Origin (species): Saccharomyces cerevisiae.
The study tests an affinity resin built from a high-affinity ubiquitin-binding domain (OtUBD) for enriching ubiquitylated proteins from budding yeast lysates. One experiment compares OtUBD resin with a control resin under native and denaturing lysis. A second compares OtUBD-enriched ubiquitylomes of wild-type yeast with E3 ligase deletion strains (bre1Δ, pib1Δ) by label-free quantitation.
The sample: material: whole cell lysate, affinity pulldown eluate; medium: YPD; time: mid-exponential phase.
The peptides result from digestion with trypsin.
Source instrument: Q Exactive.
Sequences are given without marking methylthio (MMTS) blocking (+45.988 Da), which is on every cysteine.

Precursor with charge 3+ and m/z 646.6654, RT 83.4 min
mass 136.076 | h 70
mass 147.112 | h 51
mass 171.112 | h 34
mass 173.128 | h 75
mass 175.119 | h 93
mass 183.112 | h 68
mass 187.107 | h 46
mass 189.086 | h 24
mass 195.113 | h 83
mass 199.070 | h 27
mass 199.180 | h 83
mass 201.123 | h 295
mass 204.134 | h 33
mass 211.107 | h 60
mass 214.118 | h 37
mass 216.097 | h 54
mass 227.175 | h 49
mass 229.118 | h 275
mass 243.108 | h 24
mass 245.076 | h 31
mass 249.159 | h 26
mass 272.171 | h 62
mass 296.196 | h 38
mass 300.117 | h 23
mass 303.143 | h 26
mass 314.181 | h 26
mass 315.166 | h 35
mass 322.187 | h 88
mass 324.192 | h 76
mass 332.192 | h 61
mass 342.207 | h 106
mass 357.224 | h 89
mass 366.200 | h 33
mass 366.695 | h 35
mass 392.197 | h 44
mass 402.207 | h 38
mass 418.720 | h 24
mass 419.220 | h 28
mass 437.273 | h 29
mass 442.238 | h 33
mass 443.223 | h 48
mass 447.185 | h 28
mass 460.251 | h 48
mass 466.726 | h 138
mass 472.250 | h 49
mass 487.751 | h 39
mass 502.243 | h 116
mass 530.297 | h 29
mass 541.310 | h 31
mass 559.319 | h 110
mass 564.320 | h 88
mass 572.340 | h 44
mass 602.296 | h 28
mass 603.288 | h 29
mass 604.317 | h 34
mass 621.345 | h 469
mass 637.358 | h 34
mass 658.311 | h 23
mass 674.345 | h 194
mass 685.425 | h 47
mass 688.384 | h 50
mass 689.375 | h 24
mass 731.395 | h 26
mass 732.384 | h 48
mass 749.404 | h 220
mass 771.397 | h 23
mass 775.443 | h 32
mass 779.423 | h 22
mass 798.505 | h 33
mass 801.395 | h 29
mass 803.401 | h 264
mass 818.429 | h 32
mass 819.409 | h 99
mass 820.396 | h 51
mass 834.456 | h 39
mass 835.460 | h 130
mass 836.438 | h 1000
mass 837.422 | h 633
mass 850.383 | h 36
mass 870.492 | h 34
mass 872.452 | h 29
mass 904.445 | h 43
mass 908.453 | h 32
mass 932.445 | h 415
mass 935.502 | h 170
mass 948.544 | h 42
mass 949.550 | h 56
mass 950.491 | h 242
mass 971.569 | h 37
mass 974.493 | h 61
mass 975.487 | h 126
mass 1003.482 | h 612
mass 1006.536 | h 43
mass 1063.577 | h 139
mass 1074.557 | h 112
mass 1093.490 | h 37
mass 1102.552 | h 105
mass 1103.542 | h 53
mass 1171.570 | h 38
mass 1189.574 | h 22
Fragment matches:
ion	m/z
y1 +R	175.119
y2 +F	322.187
y3 +K[+114.0429]	564.320
y4 +G	621.345
y5 +Q	749.404
y6 +S	836.438
y6++	418.720
y7 +V	935.502
y8 +A	1006.536
b2 +SL	201.123
b3 +R	357.224
b5 +PS	541.310
b6 +F	688.384
b7 +D	803.401
b7++	402.207
b8 +E	932.445
b8++	466.726
b9 +A	1003.482
b9++	502.243
b10 +V	1102.552
b11 +S	1189.574
y4-NH3	604.317
y5-NH3	732.384
y5-NH3++	366.695
y6-H2O	818.429
y6-NH3	819.409
b2-H2O	183.112
b11-H2O	1171.570
a2	173.128
a8	904.445
a9	975.487
a10	1074.557
internal AV	171.112
internal VS	187.107
internal SQ	216.097
internal DE	245.076
internal VSQ	315.166
internal PSFD	447.185
Proposed sequence: SLRPSFDEAVSQGK[+114.0429]FR
ID confidence: 90%
Next best: none close
Chemical formula: C84H132N26O27
Monoisotopic mass: 1936.9755 Da
Matched intensity: 57%
Cleavages seen: 13 of 15
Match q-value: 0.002
Protein match: Squalene epoxidase ERG1 (ERG1, P32476)
Position in protein: 298-313
Stretches of unproven order: S1-L2, P4-S5